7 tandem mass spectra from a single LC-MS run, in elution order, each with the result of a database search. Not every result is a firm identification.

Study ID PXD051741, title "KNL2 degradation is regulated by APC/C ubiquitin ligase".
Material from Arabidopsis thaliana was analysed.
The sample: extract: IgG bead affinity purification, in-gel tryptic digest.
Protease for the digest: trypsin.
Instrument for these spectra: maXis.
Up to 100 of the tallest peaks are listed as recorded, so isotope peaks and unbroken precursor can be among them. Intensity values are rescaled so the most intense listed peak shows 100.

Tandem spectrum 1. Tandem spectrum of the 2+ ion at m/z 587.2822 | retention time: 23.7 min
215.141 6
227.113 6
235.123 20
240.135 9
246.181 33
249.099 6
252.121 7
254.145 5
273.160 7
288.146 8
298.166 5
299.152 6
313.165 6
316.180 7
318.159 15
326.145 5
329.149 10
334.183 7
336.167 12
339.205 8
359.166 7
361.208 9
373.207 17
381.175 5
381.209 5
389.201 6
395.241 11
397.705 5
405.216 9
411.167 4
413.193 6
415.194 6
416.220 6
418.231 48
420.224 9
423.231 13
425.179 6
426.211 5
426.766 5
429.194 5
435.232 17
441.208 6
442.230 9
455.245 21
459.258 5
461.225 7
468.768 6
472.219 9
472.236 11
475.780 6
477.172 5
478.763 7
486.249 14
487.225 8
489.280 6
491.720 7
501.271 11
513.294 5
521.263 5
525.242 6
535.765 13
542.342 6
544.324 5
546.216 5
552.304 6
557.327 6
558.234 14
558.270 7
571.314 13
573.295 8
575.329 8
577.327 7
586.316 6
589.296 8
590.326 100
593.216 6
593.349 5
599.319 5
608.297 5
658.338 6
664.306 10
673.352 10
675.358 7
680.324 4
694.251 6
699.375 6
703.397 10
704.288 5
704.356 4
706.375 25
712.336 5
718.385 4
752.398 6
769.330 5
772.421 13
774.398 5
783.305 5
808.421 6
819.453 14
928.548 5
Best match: unknown

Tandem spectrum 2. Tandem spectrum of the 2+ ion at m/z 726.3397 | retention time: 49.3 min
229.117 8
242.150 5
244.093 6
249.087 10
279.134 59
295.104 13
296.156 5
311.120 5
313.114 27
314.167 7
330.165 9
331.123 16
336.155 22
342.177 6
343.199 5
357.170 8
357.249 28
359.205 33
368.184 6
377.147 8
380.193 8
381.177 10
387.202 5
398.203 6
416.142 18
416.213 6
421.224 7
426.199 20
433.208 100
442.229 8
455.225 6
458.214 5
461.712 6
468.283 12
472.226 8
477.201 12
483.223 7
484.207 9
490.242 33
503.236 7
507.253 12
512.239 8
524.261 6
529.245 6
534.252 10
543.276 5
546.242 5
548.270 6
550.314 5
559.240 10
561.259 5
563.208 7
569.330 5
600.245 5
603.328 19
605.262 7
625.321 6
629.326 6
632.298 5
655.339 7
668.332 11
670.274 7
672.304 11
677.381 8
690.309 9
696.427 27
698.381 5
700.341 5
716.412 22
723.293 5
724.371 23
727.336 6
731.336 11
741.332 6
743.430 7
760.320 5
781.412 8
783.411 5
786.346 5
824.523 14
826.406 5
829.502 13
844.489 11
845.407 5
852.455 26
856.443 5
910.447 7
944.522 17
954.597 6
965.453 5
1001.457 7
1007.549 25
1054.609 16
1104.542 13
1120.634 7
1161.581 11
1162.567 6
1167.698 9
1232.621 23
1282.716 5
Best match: no peptide assigned
Seems to contain ions of: ENSLFGGDADITEKPIEPIK, 3+, precursor 725.04. Ions: 244.093 b2, 331.123 b3, 357.249 y3, 696.427 y6, 824.523 y7, 1054.609 y9, 1167.698 y10

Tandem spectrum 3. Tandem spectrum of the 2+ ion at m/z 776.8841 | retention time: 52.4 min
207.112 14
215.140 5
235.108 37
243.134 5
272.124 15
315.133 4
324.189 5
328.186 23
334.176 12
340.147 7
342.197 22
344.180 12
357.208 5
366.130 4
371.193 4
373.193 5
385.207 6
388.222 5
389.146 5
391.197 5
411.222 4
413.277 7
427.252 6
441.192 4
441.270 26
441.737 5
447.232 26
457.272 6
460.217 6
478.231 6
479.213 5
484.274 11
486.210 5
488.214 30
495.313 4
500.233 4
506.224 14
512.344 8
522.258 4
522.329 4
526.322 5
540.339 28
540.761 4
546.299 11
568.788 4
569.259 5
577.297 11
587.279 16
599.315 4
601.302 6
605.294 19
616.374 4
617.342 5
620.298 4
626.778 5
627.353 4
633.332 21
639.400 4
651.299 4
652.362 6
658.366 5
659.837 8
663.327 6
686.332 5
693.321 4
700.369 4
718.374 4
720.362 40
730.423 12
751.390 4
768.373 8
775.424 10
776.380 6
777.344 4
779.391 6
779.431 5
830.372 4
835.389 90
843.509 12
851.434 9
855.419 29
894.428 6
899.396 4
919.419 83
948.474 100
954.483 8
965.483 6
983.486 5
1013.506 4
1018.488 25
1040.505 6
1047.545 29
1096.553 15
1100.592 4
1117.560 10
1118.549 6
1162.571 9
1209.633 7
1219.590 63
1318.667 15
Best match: unknown

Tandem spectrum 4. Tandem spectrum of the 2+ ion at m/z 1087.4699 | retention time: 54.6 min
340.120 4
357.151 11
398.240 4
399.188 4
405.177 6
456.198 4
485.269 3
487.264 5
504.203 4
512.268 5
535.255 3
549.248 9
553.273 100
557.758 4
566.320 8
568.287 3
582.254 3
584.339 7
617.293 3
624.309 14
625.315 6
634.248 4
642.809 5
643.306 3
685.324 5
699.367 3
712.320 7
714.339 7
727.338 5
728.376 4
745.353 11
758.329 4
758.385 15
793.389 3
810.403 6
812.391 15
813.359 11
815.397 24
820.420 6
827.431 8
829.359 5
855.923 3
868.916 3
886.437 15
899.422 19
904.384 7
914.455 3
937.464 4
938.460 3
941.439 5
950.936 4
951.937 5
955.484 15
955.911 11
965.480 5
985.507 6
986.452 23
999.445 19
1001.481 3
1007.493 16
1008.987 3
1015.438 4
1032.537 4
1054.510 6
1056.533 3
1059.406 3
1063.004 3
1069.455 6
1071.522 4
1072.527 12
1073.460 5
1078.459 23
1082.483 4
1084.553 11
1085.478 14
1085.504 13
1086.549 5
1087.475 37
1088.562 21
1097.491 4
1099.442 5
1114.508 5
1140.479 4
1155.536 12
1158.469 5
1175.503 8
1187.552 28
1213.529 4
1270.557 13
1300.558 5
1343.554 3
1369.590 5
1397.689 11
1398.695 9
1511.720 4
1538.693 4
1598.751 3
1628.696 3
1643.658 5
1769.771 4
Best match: no confident match

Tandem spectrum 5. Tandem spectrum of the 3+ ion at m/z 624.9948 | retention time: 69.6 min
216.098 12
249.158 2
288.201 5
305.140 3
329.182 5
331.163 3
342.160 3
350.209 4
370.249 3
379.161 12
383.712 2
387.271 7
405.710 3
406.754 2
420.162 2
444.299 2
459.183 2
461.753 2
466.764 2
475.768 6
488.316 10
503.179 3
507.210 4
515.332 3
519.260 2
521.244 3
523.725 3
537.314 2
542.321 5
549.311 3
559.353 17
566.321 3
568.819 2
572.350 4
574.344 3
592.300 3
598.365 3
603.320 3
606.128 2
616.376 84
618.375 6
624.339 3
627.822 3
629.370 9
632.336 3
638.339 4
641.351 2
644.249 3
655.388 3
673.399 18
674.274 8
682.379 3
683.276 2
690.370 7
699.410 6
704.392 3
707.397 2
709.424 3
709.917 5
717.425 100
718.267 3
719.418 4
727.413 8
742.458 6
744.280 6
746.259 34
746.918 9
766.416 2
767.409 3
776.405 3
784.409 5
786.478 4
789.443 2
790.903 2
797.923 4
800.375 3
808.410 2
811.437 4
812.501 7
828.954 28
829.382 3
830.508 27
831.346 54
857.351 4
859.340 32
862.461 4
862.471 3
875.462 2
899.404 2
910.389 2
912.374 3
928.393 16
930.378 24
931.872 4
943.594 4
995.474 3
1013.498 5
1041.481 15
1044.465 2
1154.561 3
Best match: unassigned

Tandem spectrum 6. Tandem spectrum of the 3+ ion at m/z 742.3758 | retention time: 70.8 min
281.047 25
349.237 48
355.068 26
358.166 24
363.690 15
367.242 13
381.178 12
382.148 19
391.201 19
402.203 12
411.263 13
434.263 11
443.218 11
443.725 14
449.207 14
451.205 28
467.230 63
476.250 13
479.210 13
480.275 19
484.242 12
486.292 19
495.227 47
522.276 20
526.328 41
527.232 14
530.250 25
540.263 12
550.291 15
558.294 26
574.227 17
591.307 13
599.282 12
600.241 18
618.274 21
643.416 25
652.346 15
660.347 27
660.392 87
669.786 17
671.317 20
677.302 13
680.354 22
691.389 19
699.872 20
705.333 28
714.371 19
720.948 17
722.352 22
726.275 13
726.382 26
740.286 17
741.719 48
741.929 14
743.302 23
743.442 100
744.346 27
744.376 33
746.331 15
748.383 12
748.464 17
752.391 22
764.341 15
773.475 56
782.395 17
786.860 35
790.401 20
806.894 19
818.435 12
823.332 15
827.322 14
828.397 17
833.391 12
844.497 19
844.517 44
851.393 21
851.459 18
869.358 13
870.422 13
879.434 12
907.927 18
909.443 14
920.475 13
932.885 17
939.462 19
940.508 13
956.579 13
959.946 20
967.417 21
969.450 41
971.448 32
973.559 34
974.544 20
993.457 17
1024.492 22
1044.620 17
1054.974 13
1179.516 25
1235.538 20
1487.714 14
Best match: unknown

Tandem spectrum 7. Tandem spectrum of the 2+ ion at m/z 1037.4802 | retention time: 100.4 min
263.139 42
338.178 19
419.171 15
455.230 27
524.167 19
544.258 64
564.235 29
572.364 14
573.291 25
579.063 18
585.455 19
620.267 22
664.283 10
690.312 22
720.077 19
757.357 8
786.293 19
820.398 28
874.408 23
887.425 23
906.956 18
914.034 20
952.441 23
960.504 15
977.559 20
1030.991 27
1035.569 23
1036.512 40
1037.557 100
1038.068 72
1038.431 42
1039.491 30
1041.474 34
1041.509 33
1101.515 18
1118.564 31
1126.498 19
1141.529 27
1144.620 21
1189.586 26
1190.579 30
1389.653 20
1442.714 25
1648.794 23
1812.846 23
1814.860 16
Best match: unassigned